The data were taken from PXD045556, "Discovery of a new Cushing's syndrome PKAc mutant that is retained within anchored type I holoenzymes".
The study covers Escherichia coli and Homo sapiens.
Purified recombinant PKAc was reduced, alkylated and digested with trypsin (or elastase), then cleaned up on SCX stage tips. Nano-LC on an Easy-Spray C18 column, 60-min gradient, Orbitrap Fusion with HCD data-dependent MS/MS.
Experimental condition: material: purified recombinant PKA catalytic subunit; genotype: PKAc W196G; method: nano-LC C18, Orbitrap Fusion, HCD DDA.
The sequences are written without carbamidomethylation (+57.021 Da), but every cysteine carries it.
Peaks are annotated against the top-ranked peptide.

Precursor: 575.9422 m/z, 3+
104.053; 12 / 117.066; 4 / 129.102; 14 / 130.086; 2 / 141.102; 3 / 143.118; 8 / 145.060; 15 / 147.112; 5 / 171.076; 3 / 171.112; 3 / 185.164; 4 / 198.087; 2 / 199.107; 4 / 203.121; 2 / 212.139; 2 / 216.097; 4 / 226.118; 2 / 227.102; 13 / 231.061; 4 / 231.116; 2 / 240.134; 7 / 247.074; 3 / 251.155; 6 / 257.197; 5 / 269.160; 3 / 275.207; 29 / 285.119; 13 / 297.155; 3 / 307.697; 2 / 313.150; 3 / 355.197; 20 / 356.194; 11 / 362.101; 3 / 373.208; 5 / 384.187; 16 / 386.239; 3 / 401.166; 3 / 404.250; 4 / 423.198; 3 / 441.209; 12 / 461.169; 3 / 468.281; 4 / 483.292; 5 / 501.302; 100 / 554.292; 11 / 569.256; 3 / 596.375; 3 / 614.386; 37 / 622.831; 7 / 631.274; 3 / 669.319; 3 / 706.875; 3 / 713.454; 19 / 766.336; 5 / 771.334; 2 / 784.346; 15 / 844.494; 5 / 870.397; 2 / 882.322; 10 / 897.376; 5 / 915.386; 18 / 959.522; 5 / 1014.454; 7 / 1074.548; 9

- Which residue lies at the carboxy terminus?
  The residue is lysine (K).

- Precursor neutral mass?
  1724.805 Da, which is the difference m/z − 1.00728 multiplied by 3.

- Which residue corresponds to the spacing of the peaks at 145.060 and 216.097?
  The peaks are 71.037 apart, matching alanine (A) with residue mass 71.037.

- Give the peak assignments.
  147.112: y1 | 275.207: y2 | 404.250: y3 | 501.302: y4 | 251.155: y4++ | 614.386: y5 | 307.697: y5++ | 713.454: y6 | 844.494: y7 | 959.522: y8 | 1074.548: y9 | 622.831: y11++ | 145.060: b2 | 216.097: b3 | 882.322: b9 | 129.102: y1-H2O | 130.086: y1-NH3 | 257.197: y2-H2O | 386.239: y3-H2O | 483.292: y4-H2O | 596.375: y5-H2O | 706.875: y13-H3PO4++ | 198.087: b3-H2O | 285.119: b4-H3PO4 | 384.187: b5-H3PO4 | 441.209: b6-H3PO4 | 554.292: b7-H3PO4 | 669.319: b8-H3PO4 | 784.346: b9-H3PO4 | 915.386: b10-H3PO4 | 1014.454: b11-H3PO4 | 117.066: a2 | 143.118: int. GI-CO | 171.112: int. GI | 199.107: int. PE-CO | 203.121: int. MV-CO | 227.102: int. PE | 231.061: int. DD | 231.116: int. MV | 247.074: int. DM | 355.197: int. PEK | 362.101: int. DDM | 401.166: int. GIDD | 461.169: int. DDMV | 468.281: int. IPEK | 104.053: imm(M)

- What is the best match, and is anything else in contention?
  1. SGAS[Phospho]VGIDDMVIPEKK	confident

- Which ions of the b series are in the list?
  b2, b3 and b9.